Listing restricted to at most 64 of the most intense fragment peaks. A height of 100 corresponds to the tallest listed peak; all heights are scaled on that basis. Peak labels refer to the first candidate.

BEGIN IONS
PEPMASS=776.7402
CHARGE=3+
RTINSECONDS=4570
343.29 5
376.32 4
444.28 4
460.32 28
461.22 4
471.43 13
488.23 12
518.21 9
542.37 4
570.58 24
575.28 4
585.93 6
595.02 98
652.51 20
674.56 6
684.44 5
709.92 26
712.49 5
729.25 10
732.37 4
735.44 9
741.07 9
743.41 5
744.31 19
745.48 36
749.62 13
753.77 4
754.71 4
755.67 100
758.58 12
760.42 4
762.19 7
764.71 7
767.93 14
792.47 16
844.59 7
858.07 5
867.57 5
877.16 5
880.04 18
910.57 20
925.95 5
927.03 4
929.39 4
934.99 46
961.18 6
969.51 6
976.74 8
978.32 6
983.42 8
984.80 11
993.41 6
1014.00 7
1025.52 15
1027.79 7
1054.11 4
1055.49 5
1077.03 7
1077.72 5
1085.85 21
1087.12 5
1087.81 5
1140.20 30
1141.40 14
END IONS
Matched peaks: 460.32 y4, 575.28 y5 +D, 674.56 y6 +V, 745.48 y7 +A, 595.02 y11(2+), 652.51 y12(2+) +D, 709.92 y13(2+) +D, 880.04 y16(2+) +PQD, 343.29 b1 +[TMT6plex]-I, 471.43 b2 +Q, 570.58 b3 +V, 910.57 b6 +PQD, 1025.52 b7 +D, 684.44 b10(2+) +DAR, 792.47 b12(2+) +TD, 934.99 b15(2+) +AVD, 1077.72 b18(2+) +SVV, 758.58 y14-18(2+), 542.37 a3, 461.22 y4 iso1
Matches:
1) [TMT6plex]-IQVPQDDDARTDAVDSVVR (0.99)
Matched intensity: 48%
From protein: Staphylococcal nuclease domain-containing protein 1 (SND1, Q7KZF4)
Location: 801-819
Protein's organism: Homo sapiens
Observed mass: 2327.199 Da
Order not shown by the fragments: P4-D6, A9-R10, T11-D12, S16-V18

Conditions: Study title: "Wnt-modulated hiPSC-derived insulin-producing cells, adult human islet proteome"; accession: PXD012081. This one is from Homo sapiens. Sample details: run type: fraction series; material: hiPSC-derived pancreatic endocrine cells and adult pancreatic islets (mixed in TMT pool); extract: basic pH reversed-phase peptide fraction. The proteins had been digested by trypsin. The instrument in this experiment was Orbitrap Fusion; ions were fragmented by CID. The fragment scans are low resolution (about ±0.5 m/z).